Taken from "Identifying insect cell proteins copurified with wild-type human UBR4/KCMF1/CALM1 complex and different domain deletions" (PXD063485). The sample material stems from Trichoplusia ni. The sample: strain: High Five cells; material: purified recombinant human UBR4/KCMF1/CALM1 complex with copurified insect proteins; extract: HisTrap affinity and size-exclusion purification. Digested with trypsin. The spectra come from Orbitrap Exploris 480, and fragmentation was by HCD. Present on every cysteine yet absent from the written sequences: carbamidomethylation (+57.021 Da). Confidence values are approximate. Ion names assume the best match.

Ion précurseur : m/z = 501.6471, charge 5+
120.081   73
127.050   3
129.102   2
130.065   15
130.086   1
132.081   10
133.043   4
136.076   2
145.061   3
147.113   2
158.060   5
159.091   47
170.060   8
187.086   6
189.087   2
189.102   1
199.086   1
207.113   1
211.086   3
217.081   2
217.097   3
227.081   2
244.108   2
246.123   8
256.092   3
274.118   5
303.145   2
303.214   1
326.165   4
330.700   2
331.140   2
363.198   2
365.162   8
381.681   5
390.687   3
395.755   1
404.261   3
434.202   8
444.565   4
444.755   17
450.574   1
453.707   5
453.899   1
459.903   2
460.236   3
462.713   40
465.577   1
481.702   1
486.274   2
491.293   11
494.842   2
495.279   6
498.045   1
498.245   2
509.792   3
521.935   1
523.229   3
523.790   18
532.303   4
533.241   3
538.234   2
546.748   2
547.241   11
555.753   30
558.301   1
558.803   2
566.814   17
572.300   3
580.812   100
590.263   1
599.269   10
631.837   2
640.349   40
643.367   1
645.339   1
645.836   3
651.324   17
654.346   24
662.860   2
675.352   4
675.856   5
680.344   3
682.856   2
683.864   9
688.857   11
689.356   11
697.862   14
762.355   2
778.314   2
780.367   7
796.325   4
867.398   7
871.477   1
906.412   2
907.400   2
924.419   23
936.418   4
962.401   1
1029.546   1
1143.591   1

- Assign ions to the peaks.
  147.113: y1 +K | 303.214: y2 +R | 404.261: y3 +T | 491.293: y4 +S | 651.324: y5 +C | 326.165: y5^2+ | 780.367: y6 +E | 390.687: y6^2+ | 867.398: y7 +S | 434.202: y7^2+ | 924.419: y8 +G | 462.713: y8^2+ | 555.753: y9^2+ +W | 599.269: y10^2+ +S | 330.700: b5^2+ | 444.755: b7^2+ +LD | 495.279: b8^2+ +T | 523.790: b9^2+ +G | 580.812: b10^2+ +N | 654.346: b11^2+ +F | 697.862: b12^2+ +S | 465.577: b12^3+ | 129.102: y1-H2O | 130.086: y1-NH3 | 762.355: y6-H2O | 381.681: y6-H2O^2+ | 906.412: y8-H2O | 907.400: y8-NH3 | 453.707: y8-H2O^2+ | 546.748: y9-H2O^2+ | 547.241: y9-NH3^2+ | 590.263: y10-H2O^2+ | 303.145: b2-NH3 | 643.367: b5-NH3 | 871.477: b7-NH3 | 1029.546: b9-NH3 | 1143.591: b10-NH3 | 572.300: b10-NH3^2+ | 645.339: b11-H2O^2+ | 645.836: b11-NH3^2+ | 688.857: b12-H2O^2+ | 498.045: precursor-H2O^5+ | 498.245: precursor-NH3^5+ | 127.050: internal GS-H2O | 145.061: internal GS | 189.087: internal ST | 217.081: internal DT | 244.108: internal WG | 246.123: internal SW-CO | 274.118: internal SW | 331.140: internal SWG | 120.081: Imm-F | 133.043: Imm-C(cam) | 136.076: Imm-Y | 159.091: Imm-W | 689.356: b12-H2O^2+ isotope

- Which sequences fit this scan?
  {"YRALRLDTGNFSWGSECSTRK": "99%"}

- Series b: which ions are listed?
  b5, b7, b8, b9, b10, b11 and b12.

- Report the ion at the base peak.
  Peak m/z 580.812 -> b10^2+: the first 10 residues (YRALRLDTGN), charge 2+.

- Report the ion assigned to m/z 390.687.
  The peak at m/z 390.687 is the ion y6^2+, which here means the last 6 residues (ECSTRK), charge 2+.